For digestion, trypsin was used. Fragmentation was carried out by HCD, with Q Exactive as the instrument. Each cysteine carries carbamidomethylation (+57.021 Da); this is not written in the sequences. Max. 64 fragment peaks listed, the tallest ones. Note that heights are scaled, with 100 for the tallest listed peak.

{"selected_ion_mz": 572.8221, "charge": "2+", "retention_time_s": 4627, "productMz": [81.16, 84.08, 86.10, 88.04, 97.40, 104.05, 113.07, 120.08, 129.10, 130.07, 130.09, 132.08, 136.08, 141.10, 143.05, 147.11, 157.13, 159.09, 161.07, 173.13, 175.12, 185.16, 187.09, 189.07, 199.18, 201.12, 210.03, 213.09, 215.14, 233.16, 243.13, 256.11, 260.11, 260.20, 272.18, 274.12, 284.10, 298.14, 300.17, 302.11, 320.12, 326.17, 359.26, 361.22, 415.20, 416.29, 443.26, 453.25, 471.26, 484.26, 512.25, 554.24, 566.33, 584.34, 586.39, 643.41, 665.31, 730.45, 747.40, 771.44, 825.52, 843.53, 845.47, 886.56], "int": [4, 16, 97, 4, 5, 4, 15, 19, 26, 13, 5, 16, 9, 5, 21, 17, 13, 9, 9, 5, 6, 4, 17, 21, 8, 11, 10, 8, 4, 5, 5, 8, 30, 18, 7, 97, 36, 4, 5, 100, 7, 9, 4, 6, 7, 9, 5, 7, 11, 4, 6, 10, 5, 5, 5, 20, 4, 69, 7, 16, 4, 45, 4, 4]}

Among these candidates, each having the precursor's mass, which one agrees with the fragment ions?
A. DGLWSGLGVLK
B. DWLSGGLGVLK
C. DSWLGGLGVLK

Option B: DWLSGGLGVLK. b and y ions that find a matching peak: 5 for A, 10 for B and 6 for C.

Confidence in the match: confident, 99%
Fragment annotation: Imm-K-NH3 at 84.08 | Imm-L/I at 86.10 | a1 at 88.04 | y1-H2O at 129.10 | y1-NH3 at 130.09 | y1 at 147.11 | Imm-W at 159.09 | internal-LS-CO at 173.13 | internal-LS at 201.12 | y2 at 260.20 | internal-WL-CO at 272.18 | a2 at 274.12 | b2-H2O at 284.10 | internal-WL at 300.17 | b2 at 302.11 | y3 at 359.26 | b3 at 415.20 | y4 at 416.29 | y6 at 586.39 | y7 at 643.41 | y8 at 730.45 | y9-H2O at 825.52 | y9 at 843.53